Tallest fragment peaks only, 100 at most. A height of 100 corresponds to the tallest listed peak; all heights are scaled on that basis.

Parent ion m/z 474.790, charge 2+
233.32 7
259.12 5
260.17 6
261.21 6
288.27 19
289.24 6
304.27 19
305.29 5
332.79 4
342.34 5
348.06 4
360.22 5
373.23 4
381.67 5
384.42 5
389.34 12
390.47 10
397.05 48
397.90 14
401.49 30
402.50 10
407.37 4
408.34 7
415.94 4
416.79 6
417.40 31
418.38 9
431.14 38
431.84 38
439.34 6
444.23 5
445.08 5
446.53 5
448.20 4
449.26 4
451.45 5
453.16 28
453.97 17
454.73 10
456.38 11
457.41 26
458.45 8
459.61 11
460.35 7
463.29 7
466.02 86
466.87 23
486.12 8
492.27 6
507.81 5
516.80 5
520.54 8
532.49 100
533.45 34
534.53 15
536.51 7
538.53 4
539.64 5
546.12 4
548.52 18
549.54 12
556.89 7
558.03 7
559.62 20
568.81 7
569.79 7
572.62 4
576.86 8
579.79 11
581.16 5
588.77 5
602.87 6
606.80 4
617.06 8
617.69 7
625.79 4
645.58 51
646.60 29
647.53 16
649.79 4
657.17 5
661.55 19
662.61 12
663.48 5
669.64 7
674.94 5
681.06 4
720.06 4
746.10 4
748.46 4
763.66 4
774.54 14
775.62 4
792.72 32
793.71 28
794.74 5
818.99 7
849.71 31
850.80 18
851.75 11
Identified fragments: 288.27 is y2, 401.49 is y3, 532.49 is y4, 645.58 is y5, 792.72 is y6, 397.05 is y6²⁺, 849.71 is y7, 304.27 is b3, 417.40 is b4, 548.52 is b5, 661.55 is b6, 774.54 is b7, 384.42 is y3-NH3, 466.02 is prec-H2O²⁺, 402.50 is y3 13C, 418.38 is b4 13C, 533.45 is y4 13C, 850.80 is y7 13C
Likeliest peptide: VGFLMLLR 0.65; else VGFLMILR 0.30
Mass alone cannot separate the I and L versions.
Observed mass: 947.565 Da

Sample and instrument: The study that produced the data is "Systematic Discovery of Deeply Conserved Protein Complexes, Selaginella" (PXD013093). Sample from Selaginella moellendorffii. The sample: run type: fraction series; material: green tissue; extract: native protein extract, size exclusion chromatography; fraction: SEC fraction 23. Peptides were produced with trypsin as the protease. The experiment used Orbitrap Fusion Lumos as its mass spectrometer. MS2 resolution: low (0.5 m/z tolerance).